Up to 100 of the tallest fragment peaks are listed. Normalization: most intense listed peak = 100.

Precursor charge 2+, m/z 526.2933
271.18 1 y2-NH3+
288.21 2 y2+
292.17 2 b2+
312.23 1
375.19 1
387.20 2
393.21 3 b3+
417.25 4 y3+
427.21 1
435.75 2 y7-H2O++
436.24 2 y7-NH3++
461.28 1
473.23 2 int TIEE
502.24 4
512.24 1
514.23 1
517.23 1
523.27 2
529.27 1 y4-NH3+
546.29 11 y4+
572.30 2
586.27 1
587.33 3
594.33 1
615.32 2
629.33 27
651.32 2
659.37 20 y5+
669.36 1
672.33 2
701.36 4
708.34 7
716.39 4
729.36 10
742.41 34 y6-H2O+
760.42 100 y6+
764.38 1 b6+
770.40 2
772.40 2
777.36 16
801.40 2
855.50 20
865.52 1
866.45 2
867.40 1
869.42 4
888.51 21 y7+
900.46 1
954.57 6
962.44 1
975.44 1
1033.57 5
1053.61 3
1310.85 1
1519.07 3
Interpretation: YKTIEELR (99%)
Mods: none; Chemical formula: C47H78N12O15; Precursor error: +1.0 ppm; Bonds covered: 6 of 7; Peptide ends: one end was not made by the enzyme

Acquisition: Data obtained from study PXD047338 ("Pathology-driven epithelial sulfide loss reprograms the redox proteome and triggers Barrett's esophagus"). Organism(s): Homo sapiens. Recorded for this sample: material: esophageal biopsy. Proteolytic enzyme: trypsin. Data were collected on timsTOF Pro 2.